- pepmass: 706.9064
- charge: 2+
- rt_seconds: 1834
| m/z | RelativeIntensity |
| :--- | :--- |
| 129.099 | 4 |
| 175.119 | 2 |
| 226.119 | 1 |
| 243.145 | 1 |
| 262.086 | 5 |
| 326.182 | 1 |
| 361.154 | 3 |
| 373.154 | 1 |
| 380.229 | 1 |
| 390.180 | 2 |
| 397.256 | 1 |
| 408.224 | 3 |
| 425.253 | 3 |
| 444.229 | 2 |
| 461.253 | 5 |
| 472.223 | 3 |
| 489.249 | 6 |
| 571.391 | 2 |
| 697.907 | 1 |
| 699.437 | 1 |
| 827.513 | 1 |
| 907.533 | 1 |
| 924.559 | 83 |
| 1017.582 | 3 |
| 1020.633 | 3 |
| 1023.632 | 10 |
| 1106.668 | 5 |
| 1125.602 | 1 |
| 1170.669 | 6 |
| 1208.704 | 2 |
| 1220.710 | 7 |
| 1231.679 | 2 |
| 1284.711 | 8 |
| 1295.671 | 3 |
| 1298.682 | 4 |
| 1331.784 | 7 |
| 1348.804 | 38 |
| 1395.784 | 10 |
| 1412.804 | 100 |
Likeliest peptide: KNM(+15.99)VPQQALVIR (prob. 0.99)
Calculated mass: 1411.7970 Da; Precursor error: +0.9 ppm; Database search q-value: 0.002; Residues the ladder does not order: A8-V10
Peak identities: y1 175.119, b2-NH3 226.119, b2 243.145, b3-CH4SO 326.182, internal NM(+15.99)V 361.154, b3-NH3 373.154, b3 390.180, b4-CH4SO 425.253, a4 461.253, b4-NH3 472.223, b4 489.249, y5 571.391, precursor-H2O++ 697.907, y7 827.513, y8-NH3 907.533, y8 924.559, y9 1023.632, y10-CH4SO 1106.668, b10 1125.602, y10 1170.669, y11-CH4SO 1220.710, y11 1284.711, precursor 1412.804

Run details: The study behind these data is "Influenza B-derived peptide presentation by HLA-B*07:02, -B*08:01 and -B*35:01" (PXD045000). Derived from Homo sapiens. The sample: strain: C1R.B*07:02; material: B-lymphoblastoid cells; genotype: transfected with HLA-B*07:02; treatment: uninfected; extract: HLA class I peptides immunopurified with W6/32 antibody; fraction: pool 6. Sample preparation did not include digestion with a protease. Spectrometer: Q Exactive.